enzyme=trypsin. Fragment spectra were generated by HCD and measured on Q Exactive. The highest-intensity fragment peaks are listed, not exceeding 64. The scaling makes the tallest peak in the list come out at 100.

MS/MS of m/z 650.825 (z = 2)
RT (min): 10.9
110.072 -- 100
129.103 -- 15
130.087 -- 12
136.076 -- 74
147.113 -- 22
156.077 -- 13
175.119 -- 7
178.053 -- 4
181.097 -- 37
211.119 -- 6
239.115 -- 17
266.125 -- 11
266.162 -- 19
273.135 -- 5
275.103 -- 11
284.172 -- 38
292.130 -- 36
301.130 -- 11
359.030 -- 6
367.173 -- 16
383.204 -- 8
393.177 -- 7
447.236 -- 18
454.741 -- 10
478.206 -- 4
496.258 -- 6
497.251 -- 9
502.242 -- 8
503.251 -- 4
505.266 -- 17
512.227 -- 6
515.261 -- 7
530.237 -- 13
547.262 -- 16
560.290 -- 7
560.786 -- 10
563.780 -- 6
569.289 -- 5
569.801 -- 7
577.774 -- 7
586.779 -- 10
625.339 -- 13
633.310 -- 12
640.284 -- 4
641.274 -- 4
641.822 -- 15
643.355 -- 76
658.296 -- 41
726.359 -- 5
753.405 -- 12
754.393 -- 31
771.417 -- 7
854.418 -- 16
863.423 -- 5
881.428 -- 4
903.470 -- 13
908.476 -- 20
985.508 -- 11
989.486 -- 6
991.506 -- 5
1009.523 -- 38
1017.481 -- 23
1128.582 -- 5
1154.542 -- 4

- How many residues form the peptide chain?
  Number of residues: 10.

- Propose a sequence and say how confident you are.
  YQTHQPVYHK (very high)

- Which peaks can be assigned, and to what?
  y1 147.11; y2 284.17; y3 447.24; y5 643.36; y6 771.42; y7 908.48; y7++ 454.74; y8 1009.52; y8++ 505.27; y9++ 569.29; b2 292.13; b3 393.18; b4 530.24; b5 658.30; b7 854.42; b8 1017.48; b9 1154.54; b9++ 577.77; y1-H2O 129.10; y1-NH3 130.09; y2-H2O 266.16; y6-NH3 754.39; y8-H2O 991.51; y8-H2O++ 496.26; y9-H2O++ 560.29; y9-NH3++ 560.79; b2-NH3 275.10; b4-H2O 512.23; b5-H2O 640.28; b5-NH3 641.27; a4 502.24; a8 989.49; parent-H2O++ 641.82; int TH-CO 211.12; int TH 239.12; int HQ 266.13; int YH-CO 273.14; int YH 301.13; int QTH 367.17; int PVYH 497.25; imm(H) 110.07; imm(Y) 136.08